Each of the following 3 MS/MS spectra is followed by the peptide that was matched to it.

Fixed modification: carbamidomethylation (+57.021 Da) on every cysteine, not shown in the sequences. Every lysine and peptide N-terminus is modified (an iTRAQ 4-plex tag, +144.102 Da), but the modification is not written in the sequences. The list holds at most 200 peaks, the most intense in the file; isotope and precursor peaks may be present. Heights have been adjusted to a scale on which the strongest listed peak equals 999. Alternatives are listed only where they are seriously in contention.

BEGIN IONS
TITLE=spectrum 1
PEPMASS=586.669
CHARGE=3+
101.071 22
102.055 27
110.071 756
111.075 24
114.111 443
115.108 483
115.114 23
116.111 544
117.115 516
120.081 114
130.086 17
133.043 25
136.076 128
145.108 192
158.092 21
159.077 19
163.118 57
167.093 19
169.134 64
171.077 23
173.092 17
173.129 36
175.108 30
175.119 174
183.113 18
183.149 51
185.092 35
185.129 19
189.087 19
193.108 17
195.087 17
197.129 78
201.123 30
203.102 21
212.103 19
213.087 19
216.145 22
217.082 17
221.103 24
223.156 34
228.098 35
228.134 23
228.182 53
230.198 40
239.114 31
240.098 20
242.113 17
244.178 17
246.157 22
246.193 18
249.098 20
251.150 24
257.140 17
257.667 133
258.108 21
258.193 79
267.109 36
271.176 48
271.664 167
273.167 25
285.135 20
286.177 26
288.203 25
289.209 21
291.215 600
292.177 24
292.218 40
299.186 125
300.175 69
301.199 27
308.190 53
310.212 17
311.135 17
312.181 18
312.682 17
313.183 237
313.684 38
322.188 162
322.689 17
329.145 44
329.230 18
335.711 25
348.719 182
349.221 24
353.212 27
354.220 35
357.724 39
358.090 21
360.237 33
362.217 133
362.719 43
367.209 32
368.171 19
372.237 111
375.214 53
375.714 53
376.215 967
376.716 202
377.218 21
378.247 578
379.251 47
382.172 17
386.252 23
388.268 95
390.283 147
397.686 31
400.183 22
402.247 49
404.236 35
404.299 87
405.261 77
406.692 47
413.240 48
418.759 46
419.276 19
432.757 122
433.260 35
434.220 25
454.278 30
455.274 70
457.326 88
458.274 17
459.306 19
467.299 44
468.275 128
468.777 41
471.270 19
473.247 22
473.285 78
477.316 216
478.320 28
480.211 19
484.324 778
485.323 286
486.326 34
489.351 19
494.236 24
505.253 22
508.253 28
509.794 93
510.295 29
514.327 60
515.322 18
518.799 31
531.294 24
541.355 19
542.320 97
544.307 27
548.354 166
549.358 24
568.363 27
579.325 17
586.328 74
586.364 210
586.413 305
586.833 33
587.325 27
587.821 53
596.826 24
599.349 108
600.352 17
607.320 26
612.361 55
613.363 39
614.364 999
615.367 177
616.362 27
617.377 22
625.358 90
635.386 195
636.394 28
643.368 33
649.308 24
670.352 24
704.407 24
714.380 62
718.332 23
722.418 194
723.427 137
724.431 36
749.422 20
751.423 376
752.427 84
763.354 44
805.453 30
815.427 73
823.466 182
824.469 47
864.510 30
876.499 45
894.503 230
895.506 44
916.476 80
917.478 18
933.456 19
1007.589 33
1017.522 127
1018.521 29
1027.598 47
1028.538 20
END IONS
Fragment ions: 102.055 (E immonium), 110.071 (H immonium), 111.075 (H immonium isotope), 114.111 (reporter ion), 115.108 (reporter ion), 115.114 (reporter ion), 116.111 (reporter ion), 117.115 (reporter ion), 145.108 (whole tag), 159.077 (internal-SA), 171.077 (internal-TS-H2O), 173.092 (internal-AT), 185.129 (internal-IA), 189.087 (internal-TS), 223.156 (internal-HI-CO), 228.134 (internal-NL), 230.198 (a1), 239.114 (internal-EH-CO), 249.098 (internal-EH-H2O), 251.150 (internal-HI), 258.193 (b1), 267.109 (internal-EH), 286.177 (internal-IAT), 291.215 (y1), 292.218 (y1 isotope), 322.188 (internal-HIA), 360.237 (y2-H2O), 367.209 (b5-H2O 2+), 372.237 (b2), 376.215 (b5 2+), 376.716 (b5 2+ isotope), 377.218 (b5 2+ 2nd isotope), 378.247 (y2), 379.251 (y2 isotope), 432.757 (b6 2+), 433.260 (b6 2+ isotope), 457.326 (a3), 459.306 (y3-H2O), 468.275 (b7 2+), 468.777 (b7 2+ isotope), 477.316 (y3), 478.320 (y3 isotope), 494.236 (internal-NLEH), 509.794 (b8-H2O 2+), 510.295 (b8-H2O 2+ isotope), 518.799 (b8 2+), 548.354 (y4), 549.358 (y4 isotope), 596.826 (b10-H2O 2+), 614.364 (b4), 615.367 (b4 isotope), 617.377 (y5-H2O), 635.386 (y5), 636.394 (y5 isotope), 704.407 (y6-H2O), 722.418 (y6), 723.427 (a5), 724.431 (a5 isotope), 751.423 (b5), 752.427 (b5 isotope), 805.453 (y7-H2O), 823.466 (y7), 824.469 (y7 isotope), 864.510 (b6), 876.499 (y8-H2O), 894.503 (y8), 895.506 (y8 isotope), 1007.589 (y9)
Sequence: LNLEHIATSSAVSK
Match confidence: 0.99
Lower-ranked matches: none in contention

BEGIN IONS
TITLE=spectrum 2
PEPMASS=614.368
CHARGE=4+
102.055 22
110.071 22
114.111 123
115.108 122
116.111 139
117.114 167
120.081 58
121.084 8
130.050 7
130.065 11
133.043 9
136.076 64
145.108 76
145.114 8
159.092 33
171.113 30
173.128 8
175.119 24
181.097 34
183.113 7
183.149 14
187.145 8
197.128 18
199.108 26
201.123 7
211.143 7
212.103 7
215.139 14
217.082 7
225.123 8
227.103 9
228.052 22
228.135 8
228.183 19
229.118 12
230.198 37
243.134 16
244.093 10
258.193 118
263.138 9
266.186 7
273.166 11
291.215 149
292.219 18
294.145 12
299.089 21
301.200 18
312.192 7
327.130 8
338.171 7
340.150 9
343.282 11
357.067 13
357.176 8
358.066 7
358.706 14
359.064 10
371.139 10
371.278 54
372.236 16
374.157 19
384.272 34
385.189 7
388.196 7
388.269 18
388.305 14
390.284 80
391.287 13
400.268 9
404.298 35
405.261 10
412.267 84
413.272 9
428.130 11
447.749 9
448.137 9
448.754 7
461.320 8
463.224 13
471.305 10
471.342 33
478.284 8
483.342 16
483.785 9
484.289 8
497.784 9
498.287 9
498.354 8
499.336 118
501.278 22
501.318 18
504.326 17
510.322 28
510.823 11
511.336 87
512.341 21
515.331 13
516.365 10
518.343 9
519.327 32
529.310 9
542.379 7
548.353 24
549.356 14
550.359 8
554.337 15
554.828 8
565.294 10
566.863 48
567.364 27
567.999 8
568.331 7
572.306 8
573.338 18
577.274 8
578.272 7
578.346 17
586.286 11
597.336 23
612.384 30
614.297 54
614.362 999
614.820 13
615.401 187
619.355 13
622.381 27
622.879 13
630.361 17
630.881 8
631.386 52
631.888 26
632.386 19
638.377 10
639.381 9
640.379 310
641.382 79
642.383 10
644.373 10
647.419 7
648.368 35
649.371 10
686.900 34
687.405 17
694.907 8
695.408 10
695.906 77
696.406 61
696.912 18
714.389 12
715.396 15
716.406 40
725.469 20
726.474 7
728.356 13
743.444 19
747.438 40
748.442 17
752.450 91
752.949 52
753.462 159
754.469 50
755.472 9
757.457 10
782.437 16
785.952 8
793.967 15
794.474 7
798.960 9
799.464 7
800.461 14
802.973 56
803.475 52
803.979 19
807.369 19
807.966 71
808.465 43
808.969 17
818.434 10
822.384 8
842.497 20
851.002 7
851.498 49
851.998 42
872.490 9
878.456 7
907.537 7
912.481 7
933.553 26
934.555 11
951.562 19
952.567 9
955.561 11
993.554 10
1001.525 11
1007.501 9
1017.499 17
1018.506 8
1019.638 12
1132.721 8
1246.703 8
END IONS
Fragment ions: 102.055 (E immonium), 114.111 (reporter ion), 115.108 (reporter ion), 116.111 (reporter ion), 117.114 (reporter ion), 145.108 (whole tag), 171.113 (internal-GI), 181.097 (internal-PT-H2O), 183.149 (internal-LP-CO), 187.145 (internal-TL-CO), 197.128 (internal-TL-H2O), 199.108 (internal-PT), 201.123 (internal-VE-CO), 211.143 (internal-LP), 215.139 (internal-TL), 225.123 (internal-EL-H2O), 229.118 (internal-VE), 243.134 (internal-EL), 291.215 (y1), 292.219 (y1 isotope), 312.192 (internal-LPT), 384.272 (a3), 390.284 (y2), 391.287 (y2 isotope), 412.267 (b3), 413.272 (b3 isotope), 483.342 (a4), 501.318 (y3-H2O), 510.322 (y6 2+), 510.823 (y6 2+ isotope), 511.336 (b4), 512.341 (b4 isotope), 515.331 (internal-ELK), 519.327 (y3), 566.863 (y7 2+), 567.364 (y7 2+ isotope), 567.999 (y12 3+), 568.331 (y12 3+ isotope), 612.384 (a5), 622.381 (y8-H2O 2+), 622.879 (y8-H2O 2+ isotope), 630.361 (y4-H2O), 631.386 (y8 2+), 631.888 (y8 2+ isotope), 632.386 (y8 2+ 2nd isotope), 640.379 (b5), 641.382 (b5 isotope), 642.383 (b5 2nd isotope), 644.373 (internal-EELK), 648.368 (y4), 649.371 (y4 isotope), 686.900 (y9-H2O 2+), 687.405 (y9-H2O 2+ isotope), 695.906 (y9 2+), 696.406 (y9 2+ isotope), 696.912 (y9 2+ 2nd isotope), 725.469 (a6), 726.474 (a6 isotope), 743.444 (y10-H2O 2+), 747.438 (y5), 748.442 (y5 isotope), 752.450 (y10 2+), 752.949 (y10 2+ isotope), 753.462 (b6), 754.469 (b6 isotope), 755.472 (b6 2nd isotope), 793.967 (y11-H2O 2+), 794.474 (y11-H2O 2+ isotope), 802.973 (y11 2+), 803.475 (y11 2+ isotope), 803.979 (y11 2+ 2nd isotope), 842.497 (y12-H2O 2+), 851.498 (y12 2+), 851.998 (y12 2+ isotope), 933.553 (b8-H2O), 934.555 (b8-H2O isotope), 951.562 (b8), 952.567 (b8 isotope), 1019.638 (y6), 1132.721 (y7)
Sequence: PGIVELPTLEELKVEEVK
Match confidence: 0.99
Lower-ranked matches: none in contention

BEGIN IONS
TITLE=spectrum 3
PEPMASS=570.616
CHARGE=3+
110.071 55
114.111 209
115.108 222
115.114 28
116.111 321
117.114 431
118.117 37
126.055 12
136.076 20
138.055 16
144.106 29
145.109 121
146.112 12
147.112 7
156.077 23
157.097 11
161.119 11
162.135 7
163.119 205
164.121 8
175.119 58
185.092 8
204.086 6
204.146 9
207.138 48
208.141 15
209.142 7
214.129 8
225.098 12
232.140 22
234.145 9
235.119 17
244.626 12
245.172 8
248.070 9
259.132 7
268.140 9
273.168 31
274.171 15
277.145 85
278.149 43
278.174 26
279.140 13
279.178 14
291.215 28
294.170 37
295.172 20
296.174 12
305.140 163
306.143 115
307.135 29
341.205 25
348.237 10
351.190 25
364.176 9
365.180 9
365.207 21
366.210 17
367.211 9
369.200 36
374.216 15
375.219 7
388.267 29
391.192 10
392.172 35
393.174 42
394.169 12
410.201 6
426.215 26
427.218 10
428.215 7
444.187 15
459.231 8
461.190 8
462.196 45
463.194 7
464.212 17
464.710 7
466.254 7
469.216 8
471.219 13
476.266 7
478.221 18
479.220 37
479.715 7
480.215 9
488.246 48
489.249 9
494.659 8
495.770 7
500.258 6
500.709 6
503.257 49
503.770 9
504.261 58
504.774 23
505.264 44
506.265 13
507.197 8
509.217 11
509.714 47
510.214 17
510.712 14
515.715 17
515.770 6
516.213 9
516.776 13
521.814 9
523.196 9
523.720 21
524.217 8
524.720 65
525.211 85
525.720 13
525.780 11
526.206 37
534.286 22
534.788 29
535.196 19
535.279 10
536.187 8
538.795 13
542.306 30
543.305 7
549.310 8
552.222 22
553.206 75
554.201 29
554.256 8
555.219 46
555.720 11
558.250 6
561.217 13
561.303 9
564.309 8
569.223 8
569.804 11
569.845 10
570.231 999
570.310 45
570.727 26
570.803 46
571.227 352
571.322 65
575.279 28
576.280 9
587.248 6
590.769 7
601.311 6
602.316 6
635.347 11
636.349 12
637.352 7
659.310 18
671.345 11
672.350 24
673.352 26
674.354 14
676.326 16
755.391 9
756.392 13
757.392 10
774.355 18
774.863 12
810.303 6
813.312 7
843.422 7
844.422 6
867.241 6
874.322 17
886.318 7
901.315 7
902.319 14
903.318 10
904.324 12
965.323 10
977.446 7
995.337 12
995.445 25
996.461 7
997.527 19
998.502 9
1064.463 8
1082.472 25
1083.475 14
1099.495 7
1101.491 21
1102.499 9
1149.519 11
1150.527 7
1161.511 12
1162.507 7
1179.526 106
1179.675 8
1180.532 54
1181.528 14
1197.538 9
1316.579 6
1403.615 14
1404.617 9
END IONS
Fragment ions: 114.111 (reporter ion), 115.108 (reporter ion), 115.114 (reporter ion), 116.111 (reporter ion), 117.114 (reporter ion), 118.117 (reporter ion isotope), 145.109 (whole tag), 146.112 (whole tag isotope), 175.119 (y1), 204.146 (a1), 232.140 (b1), 364.176 (a2), 392.172 (b2), 507.197 (b3), 549.310 (y4), 602.316 (y10 2+), 1161.511 (b9), 1162.507 (b9 isotope)
Sequence: SCDGNQELLNFLR
Match confidence: 0.85
Lower-ranked matches: none in contention

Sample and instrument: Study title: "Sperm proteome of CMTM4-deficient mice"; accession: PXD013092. Species: Mus musculus. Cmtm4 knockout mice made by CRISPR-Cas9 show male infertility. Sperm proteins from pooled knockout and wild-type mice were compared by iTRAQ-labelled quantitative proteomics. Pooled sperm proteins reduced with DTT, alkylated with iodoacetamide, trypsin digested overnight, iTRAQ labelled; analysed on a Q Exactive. Conditions of this sample: material: sperm; itraq mix: Cmtm4 knockout and wild type. The proteins were cleaved with trypsin. The mass spectrometer used for acquisition was Q Exactive.